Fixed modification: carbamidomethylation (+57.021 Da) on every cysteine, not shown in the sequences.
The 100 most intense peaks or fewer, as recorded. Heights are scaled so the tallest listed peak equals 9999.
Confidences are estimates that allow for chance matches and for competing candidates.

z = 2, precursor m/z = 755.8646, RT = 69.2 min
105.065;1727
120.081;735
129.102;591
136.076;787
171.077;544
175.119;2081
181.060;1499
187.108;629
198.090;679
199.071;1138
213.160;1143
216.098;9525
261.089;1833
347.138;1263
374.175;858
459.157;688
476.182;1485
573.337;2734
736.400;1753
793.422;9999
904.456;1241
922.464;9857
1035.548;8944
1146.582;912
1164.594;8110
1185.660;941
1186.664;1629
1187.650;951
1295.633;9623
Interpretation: SQMELEGYGLVER (99%)
Elemental formula: C64H103N17O23S
Bonds covered: 8 of 12
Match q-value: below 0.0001
Species: Toxoplasma gondii
Measured neutral mass: 1509.715 Da
Order taken from the database: S1-Q2, G9-E12
Annotation: y1 (175.119) | y5 (573.337) | y6 (736.400) | y7 (793.422) | y8 (922.464) | y9 (1035.548) | y10 (1164.594) | y11 (1295.633) | b2 (216.098) | b3 (347.138) | b4 (476.182) | y8-H2O (904.456) | y10-H2O (1146.582) | b2-H2O (198.090) | b2-NH3 (199.071) | b4-NH3 (459.157) | int(LV) (213.160) | int(ME) (261.089) | int(MEL) (374.175) | immonium Y (136.076)

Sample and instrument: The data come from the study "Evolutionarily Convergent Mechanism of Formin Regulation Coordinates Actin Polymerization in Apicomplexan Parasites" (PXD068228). The biological source of the sample is Toxoplasma gondii ME49. Recorded for this sample: strain: ME49; extract: in-gel tryptic digest. The digesting enzyme was trypsin. Instrument: Orbitrap Eclipse.